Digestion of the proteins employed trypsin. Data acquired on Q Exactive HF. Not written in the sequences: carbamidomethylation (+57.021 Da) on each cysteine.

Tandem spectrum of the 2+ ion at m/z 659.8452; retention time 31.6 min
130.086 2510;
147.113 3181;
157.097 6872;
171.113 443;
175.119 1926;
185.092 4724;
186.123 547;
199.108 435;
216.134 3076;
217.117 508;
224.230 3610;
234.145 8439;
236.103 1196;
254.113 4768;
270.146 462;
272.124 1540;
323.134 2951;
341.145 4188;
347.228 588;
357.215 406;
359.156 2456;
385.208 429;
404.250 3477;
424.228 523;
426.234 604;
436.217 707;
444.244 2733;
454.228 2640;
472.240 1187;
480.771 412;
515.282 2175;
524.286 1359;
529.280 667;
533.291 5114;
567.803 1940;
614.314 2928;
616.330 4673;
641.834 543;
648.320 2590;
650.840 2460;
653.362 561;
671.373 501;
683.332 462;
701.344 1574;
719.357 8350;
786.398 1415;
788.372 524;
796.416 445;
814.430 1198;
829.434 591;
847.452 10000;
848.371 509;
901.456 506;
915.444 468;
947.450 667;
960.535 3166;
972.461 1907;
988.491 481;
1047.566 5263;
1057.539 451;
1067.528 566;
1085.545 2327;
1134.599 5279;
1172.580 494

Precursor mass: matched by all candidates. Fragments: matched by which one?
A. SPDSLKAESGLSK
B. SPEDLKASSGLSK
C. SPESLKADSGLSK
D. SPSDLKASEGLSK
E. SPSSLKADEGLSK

Final answer: E, SPSSLKADEGLSK. Counting the matched b and y ions gives 12 for A, 12 for B, 12 for C, 17 for D and 26 for E.

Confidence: 99%
Peak assignments: {"y8": 847.452, "y2": 234.145, "y7": 719.357, "a2": 157.097, "y11": 1134.599, "y10": 1047.566, "y5": 533.291, "b3-H2O": 254.113, "b2": 185.092, "y12++": 616.330, "b4-H2O": 341.145, "y4": 404.250, "y1": 147.113, "y9": 960.535, "y2-H2O": 216.134, "a5": 444.244, "b5-H2O": 454.228, "y6": 648.320, "y1-NH3": 130.086, "prec-H2O++": 650.840, "b4": 359.156, "b11": 1085.545, "y5-H2O": 515.282, "y11++": 567.803, "b10": 972.461, "y7-H2O": 701.344, "b3": 272.124, "b8": 786.398, "y10++": 524.286, "b5": 472.240, "y8-H2O": 829.434, "y3": 347.228, "b11-H2O": 1067.528, "b7-H2O": 653.362, "y8++": 424.228, "y2-NH3": 217.117, "b7": 671.373, "b12": 1172.580, "b9": 915.444, "int. GL": 171.113, "int. PSSL": 385.208, "y9++": 480.771}